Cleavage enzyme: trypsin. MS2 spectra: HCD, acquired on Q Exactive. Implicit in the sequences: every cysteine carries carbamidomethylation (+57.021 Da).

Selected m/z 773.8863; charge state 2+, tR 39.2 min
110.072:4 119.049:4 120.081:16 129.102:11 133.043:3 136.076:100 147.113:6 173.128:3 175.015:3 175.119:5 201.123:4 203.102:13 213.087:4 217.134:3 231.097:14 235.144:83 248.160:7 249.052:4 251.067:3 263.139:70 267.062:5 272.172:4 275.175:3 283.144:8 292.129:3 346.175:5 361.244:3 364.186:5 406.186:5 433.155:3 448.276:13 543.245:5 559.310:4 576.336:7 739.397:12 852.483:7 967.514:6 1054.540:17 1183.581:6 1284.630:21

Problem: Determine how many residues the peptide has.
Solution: A total of 13 residues.

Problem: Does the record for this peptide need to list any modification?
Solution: Negative.

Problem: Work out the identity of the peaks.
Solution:
129.102  y1-H2O+
136.076  immonium Y
147.113  y1+
173.128  int. VT-CO
201.123  int. VT
203.102  int. TE-CO
213.087  int. TE-H2O
231.097  int. TE
235.144  a2+
248.160  y2+
263.139  b2+
292.129  int. YQ
346.175  b3-H2O+
361.244  y3+
364.186  b3+
433.155  int. TESD
448.276  y4+
559.310  y5-NH3+
576.336  y5+
739.397  y6+
852.483  y7+
967.514  y8+
1054.540  y9+
1183.581  y10+
1284.630  y11+

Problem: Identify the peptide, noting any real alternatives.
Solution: YVTESDLYQSLTK
Chance of being right: 99%